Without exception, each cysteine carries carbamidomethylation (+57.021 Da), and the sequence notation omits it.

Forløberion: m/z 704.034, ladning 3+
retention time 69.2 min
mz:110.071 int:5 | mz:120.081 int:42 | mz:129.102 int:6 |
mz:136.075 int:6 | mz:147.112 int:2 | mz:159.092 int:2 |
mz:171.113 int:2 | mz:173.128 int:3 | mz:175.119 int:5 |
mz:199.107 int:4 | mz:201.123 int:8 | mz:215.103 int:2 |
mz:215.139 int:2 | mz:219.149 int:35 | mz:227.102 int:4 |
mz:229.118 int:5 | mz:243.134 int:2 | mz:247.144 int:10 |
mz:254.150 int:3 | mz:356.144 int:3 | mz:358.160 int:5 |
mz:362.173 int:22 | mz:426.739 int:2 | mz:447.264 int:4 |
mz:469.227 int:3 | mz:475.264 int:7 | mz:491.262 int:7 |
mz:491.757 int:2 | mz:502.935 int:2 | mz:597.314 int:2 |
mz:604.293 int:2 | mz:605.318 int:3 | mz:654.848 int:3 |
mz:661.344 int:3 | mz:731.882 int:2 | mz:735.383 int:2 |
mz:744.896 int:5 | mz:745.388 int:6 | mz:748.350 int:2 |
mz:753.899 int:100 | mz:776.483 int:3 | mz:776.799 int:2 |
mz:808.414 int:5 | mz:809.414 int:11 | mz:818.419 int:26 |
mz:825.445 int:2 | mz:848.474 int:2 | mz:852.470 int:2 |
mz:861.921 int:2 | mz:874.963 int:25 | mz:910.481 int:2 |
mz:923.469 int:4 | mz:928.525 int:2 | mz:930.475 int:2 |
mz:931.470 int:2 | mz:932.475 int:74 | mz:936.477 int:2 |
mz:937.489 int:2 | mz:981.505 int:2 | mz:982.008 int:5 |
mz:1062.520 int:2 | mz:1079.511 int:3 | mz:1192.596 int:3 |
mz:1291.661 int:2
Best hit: FVDLEPTVIDEVRTGTYR
Certainty: 99%
PTMs: none | Matched intensity: 85% | Bond coverage: 10 of 17 | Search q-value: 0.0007 | Neutral mass: 2109.080 Da | Specificity: one end was not made by the enzyme | Order not fixed by the main ion series: P6-T7, I9-D10, V12-Y17
Peaks accounted for: y1 175.119 | y7 852.470 | y7^2+ 426.739 | y8 981.505 | y8^2+ 491.262 | y10^2+ 605.318 | y11^2+ 654.848 | y13^2+ 753.899 | y14^2+ 818.419 | y15^2+ 874.963 | y16^2+ 932.475 | y17^2+ 982.008 | b2 247.144 | b3 362.173 | b5 604.293 | y6-18 735.383 | y9-17 1079.511 | y10-17 1192.596 | y11-17 1291.661 | y13-18^2+ 744.896 | y13-17^2+ 745.388 | y14-18^2+ 809.414 | y16-18^2+ 923.469 | a2 219.149 | internal-PT-28 171.113 | internal-TV-28 173.128 | internal-PT 199.107 | internal-TV 201.123 | internal-VD 215.103 | internal-LE-28 215.139 | internal-EP 227.102 | internal-DL 229.118 | internal-LE 243.134 | internal-DLE 358.160 | F immonium 120.081 | Y immonium 136.075

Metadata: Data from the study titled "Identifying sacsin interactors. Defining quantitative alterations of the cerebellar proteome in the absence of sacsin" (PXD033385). Species listed for the study: Homo sapiens and Mus musculus. Conditions of this sample: strain: C57BL/6; material: cerebellum; genotype: Sacs knockout; extract: whole tissue lysate (8 M urea); method: Orbitrap Exploris 480. Enzyme: trypsin. Note that fragmentation was by HCD.